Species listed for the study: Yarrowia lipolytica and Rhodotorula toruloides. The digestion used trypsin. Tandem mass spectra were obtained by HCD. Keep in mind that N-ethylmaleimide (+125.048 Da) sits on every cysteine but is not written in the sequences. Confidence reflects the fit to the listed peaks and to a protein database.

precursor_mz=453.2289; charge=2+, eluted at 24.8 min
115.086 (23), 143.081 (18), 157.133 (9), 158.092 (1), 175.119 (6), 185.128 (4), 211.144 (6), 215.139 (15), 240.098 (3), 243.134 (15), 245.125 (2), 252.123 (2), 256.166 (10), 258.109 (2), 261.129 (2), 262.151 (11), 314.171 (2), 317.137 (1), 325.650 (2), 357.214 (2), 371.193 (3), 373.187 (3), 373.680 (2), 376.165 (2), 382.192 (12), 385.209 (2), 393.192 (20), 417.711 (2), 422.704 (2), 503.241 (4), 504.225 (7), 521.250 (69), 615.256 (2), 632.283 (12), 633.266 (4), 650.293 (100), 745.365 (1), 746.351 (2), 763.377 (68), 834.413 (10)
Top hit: AALEQMSR [firm]
Modified residues: none
Formula: C36H64N12O13S
Calculated monoisotopic mass: 904.4437 Da
Precursor error: -0.4 ppm
Bonds covered: 7 of 7
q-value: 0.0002
Neutral mass: 904.443 Da
Ion assignments: a2 = 115.086, b2 = 143.081, internal AL-CO = 157.133, y1-NH3 = 158.092, y1 = 175.119, internal AL = 185.128, internal LE-CO = 215.139, internal EQ-H2O = 240.098, internal LE = 243.134, y2-NH3 = 245.125, y4-H2O^2 = 252.123, b3 = 256.166, internal EQ = 258.109, y4^2 = 261.129, y2 = 262.151, internal ALE = 314.171, y5-NH3^2 = 317.137, y5^2 = 325.650, a4 = 357.214, internal LEQ = 371.193, y6-H2O^2 = 373.187, y6-NH3^2 = 373.680, y3-NH3 = 376.165, y6^2 = 382.192, b4 = 385.209, y3 = 393.192, y7^2 = 417.711, y4-H2O = 503.241, y4-NH3 = 504.225, y4 = 521.250, y5-H2O = 632.283, y5-NH3 = 633.266, y5 = 650.293, y6-H2O = 745.365, y6-NH3 = 746.351, y6 = 763.377, y7 = 834.413